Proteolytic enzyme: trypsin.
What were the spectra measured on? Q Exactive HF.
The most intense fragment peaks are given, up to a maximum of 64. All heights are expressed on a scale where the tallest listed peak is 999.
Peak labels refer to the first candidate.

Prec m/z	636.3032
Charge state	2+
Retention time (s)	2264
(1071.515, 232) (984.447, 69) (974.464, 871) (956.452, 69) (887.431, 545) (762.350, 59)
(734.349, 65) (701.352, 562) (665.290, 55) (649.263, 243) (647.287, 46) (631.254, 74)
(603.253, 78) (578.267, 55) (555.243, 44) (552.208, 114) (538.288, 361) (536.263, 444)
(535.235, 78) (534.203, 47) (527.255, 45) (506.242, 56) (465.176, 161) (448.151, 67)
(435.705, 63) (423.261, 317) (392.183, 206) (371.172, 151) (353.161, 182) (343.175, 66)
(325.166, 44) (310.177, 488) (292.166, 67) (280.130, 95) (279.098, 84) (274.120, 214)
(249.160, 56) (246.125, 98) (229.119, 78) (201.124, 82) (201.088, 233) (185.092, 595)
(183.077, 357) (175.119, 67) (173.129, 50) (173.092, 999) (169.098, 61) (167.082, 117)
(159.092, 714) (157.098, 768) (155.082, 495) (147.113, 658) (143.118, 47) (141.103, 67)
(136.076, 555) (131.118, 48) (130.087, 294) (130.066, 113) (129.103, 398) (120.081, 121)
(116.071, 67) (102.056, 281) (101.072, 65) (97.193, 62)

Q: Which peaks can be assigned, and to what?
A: y1 +K = 147.113, y2 +Y = 310.177, y3 +L = 423.261, y4 +D = 538.288, y5 +Y = 701.352, y6 +W = 887.431, y7 +S = 974.464, y8 +P = 1071.515, y8²⁺ = 536.263, b2 +EA = 201.088, y1-H2O = 129.103, y1-NH3 = 130.087, y2-H2O = 292.166, y6-NH3²⁺ = 435.705, y7-H2O = 956.452, y8-H2O²⁺ = 527.255, b2-H2O = 183.077, b3-H2O = 280.130, a1 = 102.056, a2 = 173.092, int. AP-CO = 141.103, int. PS-CO = 157.098, int. PS-H2O = 167.082, int. AP = 169.098, int. PS = 185.092, int. DL-CO = 201.124, int. DL = 229.119, int. SW-CO = 246.125, int. SW = 274.120, int. YD = 279.098, int. PSW-H2O = 353.161, int. PSW = 371.172, int. YDL = 392.183, int. WYD = 465.176, int. SWYD = 552.208, int. YDLY = 555.243, int. PSWYD = 649.263, int. PSWYDL = 762.350, Y immonium = 136.076, W immonium = 159.092

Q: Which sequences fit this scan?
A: EAPSWYDLYK
How sure: 99%

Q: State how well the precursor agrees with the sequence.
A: The calculated value is m/z 636.3008, and the resulting error is +3.8 ppm.

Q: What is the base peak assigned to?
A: m/z 173.092 = a2; the first 2 residues (EA), charge 1+, minus CO.